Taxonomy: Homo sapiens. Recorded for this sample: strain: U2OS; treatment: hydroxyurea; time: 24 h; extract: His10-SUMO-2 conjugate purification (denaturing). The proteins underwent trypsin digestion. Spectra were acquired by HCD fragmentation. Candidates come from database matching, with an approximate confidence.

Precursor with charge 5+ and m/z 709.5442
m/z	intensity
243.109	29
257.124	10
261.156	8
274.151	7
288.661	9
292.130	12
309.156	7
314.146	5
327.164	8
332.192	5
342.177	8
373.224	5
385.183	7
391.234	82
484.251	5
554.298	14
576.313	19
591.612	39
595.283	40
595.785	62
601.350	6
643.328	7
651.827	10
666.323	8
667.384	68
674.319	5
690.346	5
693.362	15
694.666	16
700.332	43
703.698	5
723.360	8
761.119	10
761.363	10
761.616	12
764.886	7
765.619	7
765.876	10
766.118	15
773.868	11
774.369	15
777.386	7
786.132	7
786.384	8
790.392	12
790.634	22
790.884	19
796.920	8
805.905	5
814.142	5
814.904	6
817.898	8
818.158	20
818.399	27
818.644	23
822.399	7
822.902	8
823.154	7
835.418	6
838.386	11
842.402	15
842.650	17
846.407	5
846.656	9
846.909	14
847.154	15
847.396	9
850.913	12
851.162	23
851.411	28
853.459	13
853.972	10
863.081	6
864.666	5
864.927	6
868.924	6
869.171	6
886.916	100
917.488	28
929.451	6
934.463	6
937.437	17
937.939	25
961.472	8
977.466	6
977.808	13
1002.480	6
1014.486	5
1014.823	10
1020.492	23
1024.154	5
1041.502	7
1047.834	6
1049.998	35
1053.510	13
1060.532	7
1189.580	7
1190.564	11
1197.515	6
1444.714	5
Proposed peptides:
#1 AANQVEETLHTHLPQTPETNFRDSSYPFANK isolated at M+1 (90%)
Molecular formula: C155H232N44O52 | Monoisotopic mass: 3541.6862 Da | Share of listed intensity explained: 36% | Cleavages seen: 14 of 30 | Protein match: Zinc finger MYM-type protein 4 (ZMYM4, Q5VZL5) | Location: 202-232 | Protein's organism: Homo sapiens | Precursor neutral mass: 3542.685 Da (M+1 peak)
Interpreted peaks:
* 257.124 = b3
* 261.156 = y2
* 288.661 = y5++
* 309.156 = PQT-H2O internal
* 314.146 = ANQ internal
* 327.164 = PQT internal
* 332.192 = y3
* 342.177 = NQV internal
* 385.183 = b4
* 484.251 = b5
* 576.313 = y5
* 591.612 = y15+++
* 595.283 = b6-H2O
* 666.323 = b12++
* 700.332 = y18+++
* 773.868 = y13++
* 774.369 = y13++ M+1
* 835.418 = b15++
* 838.386 = y14++
* 863.081 = y22+++
* 886.916 = y15++
* 934.463 = b17++
* 937.437 = y16++
* 937.939 = y16++ M+1
* 977.466 = y25+++
* 977.808 = y25+++ M+1
* 1020.492 = y26+++
* 1049.998 = y18++
* 1053.510 = y27+++
* 1444.714 = b13